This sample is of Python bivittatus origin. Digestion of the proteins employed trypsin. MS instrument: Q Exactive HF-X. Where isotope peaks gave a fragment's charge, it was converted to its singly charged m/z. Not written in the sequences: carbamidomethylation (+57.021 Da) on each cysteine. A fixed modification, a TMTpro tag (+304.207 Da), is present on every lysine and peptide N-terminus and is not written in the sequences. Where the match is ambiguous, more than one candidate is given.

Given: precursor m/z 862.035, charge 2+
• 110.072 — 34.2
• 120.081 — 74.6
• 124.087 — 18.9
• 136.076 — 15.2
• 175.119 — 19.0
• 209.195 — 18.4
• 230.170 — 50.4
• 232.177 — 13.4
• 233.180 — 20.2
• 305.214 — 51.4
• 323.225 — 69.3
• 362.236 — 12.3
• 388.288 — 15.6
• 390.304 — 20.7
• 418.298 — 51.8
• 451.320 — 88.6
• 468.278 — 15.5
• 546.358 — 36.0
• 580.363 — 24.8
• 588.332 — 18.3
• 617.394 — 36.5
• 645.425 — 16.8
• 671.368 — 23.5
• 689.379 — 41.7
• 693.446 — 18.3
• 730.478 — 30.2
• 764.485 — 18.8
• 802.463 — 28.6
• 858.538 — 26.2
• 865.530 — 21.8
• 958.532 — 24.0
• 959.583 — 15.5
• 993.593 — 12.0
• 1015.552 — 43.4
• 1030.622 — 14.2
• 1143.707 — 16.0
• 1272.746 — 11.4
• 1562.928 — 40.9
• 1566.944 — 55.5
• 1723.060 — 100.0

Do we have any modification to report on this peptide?
Negative.

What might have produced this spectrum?
  LQALQTALEK [very high]

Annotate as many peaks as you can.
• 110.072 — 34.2 [none]
• 120.081 — 74.6 [none]
• 124.087 — 18.9 [none]
• 136.076 — 15.2 [none]
• 175.119 — 19.0 [none]
• 209.195 — 18.4 [none]
• 230.170 — 50.4 [none]
• 232.177 — 13.4 [none]
• 233.180 — 20.2 [none]
• 305.214 — 51.4 [whole tag]
• 323.225 — 69.3 [none]
• 362.236 — 12.3 [none]
• 388.288 — 15.6 [none]
• 390.304 — 20.7 [a1]
• 418.298 — 51.8 [b1]
• 451.320 — 88.6 [y1]
• 468.278 — 15.5 [none]
• 546.358 — 36.0 [b2]
• 580.363 — 24.8 [y2]
• 588.332 — 18.3 [none]
• 617.394 — 36.5 [b3]
• 645.425 — 16.8 [none]
• 671.368 — 23.5 [none]
• 689.379 — 41.7 [none]
• 693.446 — 18.3 [y3]
• 730.478 — 30.2 [b4]
• 764.485 — 18.8 [y4]
• 802.463 — 28.6 [none]
• 858.538 — 26.2 [b5]
• 865.530 — 21.8 [y5]
• 958.532 — 24.0 [none]
• 959.583 — 15.5 [b6]
• 993.593 — 12.0 [y6]
• 1015.552 — 43.4 [none]
• 1030.622 — 14.2 [b7]
• 1143.707 — 16.0 [b8]
• 1272.746 — 11.4 [b9]
• 1562.928 — 40.9 [none]
• 1566.944 — 55.5 [none]
• 1723.060 — 100.0 [parent]

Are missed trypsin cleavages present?
None.

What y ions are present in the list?
y1, y2, y3, y4, y5 and y6.